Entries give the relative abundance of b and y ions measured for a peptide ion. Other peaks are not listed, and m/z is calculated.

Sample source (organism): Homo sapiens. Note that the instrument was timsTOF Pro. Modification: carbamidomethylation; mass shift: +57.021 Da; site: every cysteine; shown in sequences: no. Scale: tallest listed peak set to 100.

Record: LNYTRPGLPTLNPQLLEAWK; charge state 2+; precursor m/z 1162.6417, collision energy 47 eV
(228.134, 44) = b2
(333.192, 73) = y2
(404.229, 100) = y3
(533.272, 95) = y4
(646.356, 45) = y5
(648.346, 74) = b5
(887.499, 26) = y7
(915.505, 41) = b8
(984.551, 26) = y8
(1098.594, 32) = y9
(1113.605, 55) = b10
(1226.689, 45) = b11
(1340.732, 52) = b12

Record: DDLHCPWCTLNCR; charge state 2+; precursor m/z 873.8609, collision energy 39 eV
(335.150, 15) = y2
(344.145, 30) = b3
(449.193, 32) = y3
(481.204, 100) = b4
(562.277, 11) = y4
(641.235, 90) = b5
(663.324, 28) = y5
(738.288, 24) = b6
(823.355, 37) = y6
(1084.397, 5) = b8
(1106.487, 26) = y8
(1266.518, 53) = y9
(1403.577, 10) = y10

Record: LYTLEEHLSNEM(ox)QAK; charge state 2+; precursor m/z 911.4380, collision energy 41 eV
(277.155, 48) = b2
(346.208, 25) = y3
(378.202, 76) = b3
(493.244, 45) = y4
(620.329, 21) = b5
(622.286, 34) = y5
(736.329, 66) = y6
(749.372, 100) = b6
(823.361, 47) = y7
(886.430, 50) = b7
(936.445, 11) = y8
(999.515, 8) = b8
(1073.504, 47) = y9
(1086.547, 36) = b9
(1202.547, 33) = y10
(1329.632, 20) = b11
(1331.590, 24) = y11
(1476.667, 56) = b12

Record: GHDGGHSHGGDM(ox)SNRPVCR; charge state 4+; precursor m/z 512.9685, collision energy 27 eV
(324.628, 56) = b7^2
(367.136, 100) = b4
(421.668, 10) = b9^2
(424.158, 39) = b5
(444.727, 55) = y7^2
(518.245, 68) = y8^2
(531.271, 40) = y4
(561.216, 41) = b6
(604.269, 76) = y10^2
(632.780, 65) = y11^2
(648.248, 53) = b7
(687.372, 60) = y5
(701.309, 27) = y12^2
(744.825, 92) = y13^2
(813.355, 38) = y14^2
(888.447, 93) = y7

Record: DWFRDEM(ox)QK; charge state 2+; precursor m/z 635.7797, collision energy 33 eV
(302.114, 55) = b2
(551.249, 42) = y4
(605.283, 39) = b4
(666.276, 100) = y5
(720.310, 11) = b5
(822.377, 61) = y6
(849.353, 63) = b6
(969.446, 33) = y7
(996.388, 77) = b7

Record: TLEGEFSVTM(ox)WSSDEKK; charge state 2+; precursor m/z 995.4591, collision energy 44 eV
(215.139, 55) = b2
(344.182, 74) = b3
(401.203, 53) = b4
(404.250, 58) = y3
(519.277, 55) = y4
(530.246, 100) = b5
(606.309, 52) = y5
(677.314, 66) = b6
(693.341, 64) = y6
(764.346, 57) = b7
(863.415, 29) = b8
(879.421, 41) = y7
(964.462, 62) = b9
(1026.456, 21) = y8
(1111.498, 47) = b10
(1127.504, 53) = y9
(1226.572, 28) = y10
(1313.604, 40) = y11
(1460.673, 31) = y12
(1586.668, 11) = b14

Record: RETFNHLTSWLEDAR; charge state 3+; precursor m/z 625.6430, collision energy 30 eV
(246.156, 46) = y2
(286.151, 55) = b2
(393.188, 99) = b6^2
(449.730, 10) = b7^2
(500.254, 91) = b8^2
(534.267, 24) = b4
(545.780, 100) = y9^2
(603.310, 64) = y5
(636.810, 55) = b10^2
(648.310, 65) = b5
(693.352, 52) = b11^2
(785.369, 62) = b6
(789.389, 27) = y6
(815.386, 73) = b13^2
(876.421, 71) = y7
(898.453, 38) = b7
(977.469, 59) = y8
(999.501, 64) = b8

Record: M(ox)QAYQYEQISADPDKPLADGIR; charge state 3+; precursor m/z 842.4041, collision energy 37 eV
(276.101, 47) = b2
(345.224, 39) = y3
(347.138, 100) = b3
(435.264, 5) = y8^2
(460.251, 35) = y4
(510.202, 30) = b4
(531.289, 14) = y5
(541.304, 29) = y10^2
(598.817, 31) = y11^2
(634.336, 33) = y12^2
(638.260, 12) = b5
(644.373, 20) = y6
(677.852, 35) = y13^2
(734.394, 31) = y14^2
(741.425, 23) = y7
(798.423, 21) = y15^2
(801.324, 12) = b6
(862.944, 27) = y16^2
(869.520, 24) = y8
(930.366, 35) = b7
(944.476, 32) = y17^2
(984.547, 23) = y9
(1008.505, 48) = y18^2
(1058.425, 27) = b8
(1081.600, 31) = y10
(1090.037, 41) = y19^2
(1125.556, 46) = y20^2
(1189.585, 5) = y21^2
(1196.627, 13) = y11
(1267.664, 16) = y12
(1354.696, 12) = y13
(1444.605, 25) = b12
(1595.839, 10) = y15

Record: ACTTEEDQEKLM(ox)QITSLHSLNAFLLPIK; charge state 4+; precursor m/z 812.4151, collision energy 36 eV
(232.075, 100) = b2
(357.250, 66) = y3
(434.170, 47) = b4
(470.334, 75) = y4
(583.418, 56) = y5
(626.874, 59) = y11^2
(692.256, 13) = b6
(730.486, 58) = y6
(777.456, 14) = y14^2
(801.523, 14) = y7
(915.566, 56) = y8
(971.545, 95) = y17^2
(1028.087, 72) = y18^2
(1115.682, 75) = y10
(1332.618, 73) = b23^2

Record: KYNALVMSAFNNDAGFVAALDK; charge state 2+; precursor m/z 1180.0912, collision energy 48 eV
(406.208, 51) = b3
(446.261, 59) = y4
(517.298, 97) = y5
(590.330, 30) = b5
(616.366, 74) = y6
(689.398, 95) = b6
(763.435, 38) = y7
(820.439, 89) = b7
(820.456, 28) = y8
(891.493, 76) = y9
(907.471, 32) = b8
(978.508, 65) = b9
(1120.563, 97) = y11
(1125.576, 100) = b10
(1468.689, 62) = b13

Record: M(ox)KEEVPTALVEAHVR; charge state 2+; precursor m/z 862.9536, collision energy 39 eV
(274.187, 21) = y2
(276.138, 50) = b2
(405.180, 74) = b3
(411.246, 29) = y3
(482.283, 32) = y4
(534.223, 62) = b4
(611.326, 34) = y5
(633.291, 100) = b5
(710.394, 28) = y6
(823.478, 30) = y7
(831.392, 5) = b7
(894.516, 11) = y8
(902.429, 5) = b8
(995.563, 10) = y9
(1015.513, 10) = b9
(1092.616, 85) = y10
(1114.581, 40) = b10
(1191.684, 21) = y11
(1320.727, 6) = y12
(1449.770, 16) = y13
(1451.720, 6) = b13

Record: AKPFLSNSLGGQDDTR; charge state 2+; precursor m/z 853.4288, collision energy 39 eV
(200.139, 72) = b2
(276.167, 60) = y2
(391.194, 52) = y3
(444.261, 66) = b4
(506.221, 43) = y4
(557.345, 100) = b5
(634.279, 26) = y5
(644.377, 24) = b6
(691.301, 69) = y6
(748.322, 66) = y7
(758.420, 26) = b7
(845.452, 44) = b8
(861.406, 54) = y8
(948.438, 46) = y9
(958.536, 21) = b9
(1015.557, 21) = b10
(1062.481, 9) = y10
(1149.513, 52) = y11
(1262.597, 23) = y12
(1409.666, 9) = y13
(1506.718, 28) = y14

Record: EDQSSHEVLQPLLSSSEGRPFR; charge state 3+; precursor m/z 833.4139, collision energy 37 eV
(316.685, 98) = y5^2
(373.135, 29) = b3
(419.240, 61) = y3
(511.754, 57) = y9^2
(547.199, 52) = b5
(673.365, 83) = y12^2
(682.328, 77) = b12^2
(684.258, 10) = b6
(737.394, 64) = y13^2
(793.936, 48) = y14^2
(813.301, 12) = b7
(825.902, 57) = b15^2
(843.470, 56) = y15^2
(907.992, 41) = y16^2
(912.369, 70) = b8
(1020.037, 57) = y18^2
(1022.501, 39) = y9
(1025.453, 53) = b9
(1063.553, 100) = y19^2
(1135.585, 21) = y10
(1153.512, 21) = b10
(1162.561, 33) = b21^2
(1345.722, 10) = y12